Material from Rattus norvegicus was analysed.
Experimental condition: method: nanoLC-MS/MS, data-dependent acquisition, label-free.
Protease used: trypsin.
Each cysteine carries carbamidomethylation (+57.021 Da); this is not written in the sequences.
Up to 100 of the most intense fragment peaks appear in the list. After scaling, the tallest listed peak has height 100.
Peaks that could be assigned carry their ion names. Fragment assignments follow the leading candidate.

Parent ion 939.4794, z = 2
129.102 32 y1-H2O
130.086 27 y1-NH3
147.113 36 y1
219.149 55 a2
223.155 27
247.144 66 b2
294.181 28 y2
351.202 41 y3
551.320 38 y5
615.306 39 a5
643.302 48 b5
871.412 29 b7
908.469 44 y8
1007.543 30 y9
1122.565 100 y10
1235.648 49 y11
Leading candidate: VFMQHIDVLEN[Deamidated]SLGFK (very high, 98%)
Mods: deamidation on N11 | Elemental formula: C86H132N20O25S | Theoretical neutral mass: 1876.9393 Da | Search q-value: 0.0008 | Measured neutral mass: 1876.944 Da | Residues the ladder does not order: V1-F2, M3-H5, L9-N11, S12-L13